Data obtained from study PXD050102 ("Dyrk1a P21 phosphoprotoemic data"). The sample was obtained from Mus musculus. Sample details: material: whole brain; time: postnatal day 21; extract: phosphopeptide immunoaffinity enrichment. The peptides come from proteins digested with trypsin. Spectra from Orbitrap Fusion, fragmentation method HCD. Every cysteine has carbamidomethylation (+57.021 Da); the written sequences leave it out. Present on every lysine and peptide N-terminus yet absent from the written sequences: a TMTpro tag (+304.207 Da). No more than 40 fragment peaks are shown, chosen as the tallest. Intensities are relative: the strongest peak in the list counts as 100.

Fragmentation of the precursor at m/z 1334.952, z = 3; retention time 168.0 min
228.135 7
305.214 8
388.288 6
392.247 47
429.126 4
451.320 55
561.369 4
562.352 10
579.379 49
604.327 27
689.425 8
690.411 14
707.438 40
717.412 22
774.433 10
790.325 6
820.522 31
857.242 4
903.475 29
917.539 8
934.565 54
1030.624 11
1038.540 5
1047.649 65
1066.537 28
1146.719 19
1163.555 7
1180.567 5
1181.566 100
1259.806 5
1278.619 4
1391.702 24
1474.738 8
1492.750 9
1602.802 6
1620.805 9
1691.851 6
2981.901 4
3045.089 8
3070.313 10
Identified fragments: internal LN = 228.135; intact tag = 305.214; b1 = 392.247; y1 = 451.320; y2-H2O = 561.369; y2-NH3 = 562.352; y2 = 579.379; b3 = 604.327; y3-H2O = 689.425; y3-NH3 = 690.411; y3 = 707.438; b4 = 717.412; b5 = 774.433; y4 = 820.522; b6 = 903.475; y5-NH3 = 917.539; y5 = 934.565; y6-NH3 = 1030.624; a7 = 1038.540; y6 = 1047.649; b7 = 1066.537; y7 = 1146.719; b8-H2O = 1163.555; b8 = 1181.566; y8 = 1259.806; b9 = 1278.619; b10 = 1391.702; b11-H2O = 1474.738; b11 = 1492.750; b12-H2O = 1602.802; b12 = 1620.805; b13 = 1691.851
Interpretation: SPDLGEYDPLTQADS(ph)DES(ph)EDDLVLNLQQK - very high, 99%
Modifications: phosphorylation on S15 and phosphorylation on S18 | Share of listed intensity explained: 94% | Backbone bonds with an ion: 20 of 28 | From protein: Protein FAM234B (Fam234b, Q8BYI8) | Organism: Mus musculus | Observed mass: 4001.834 Da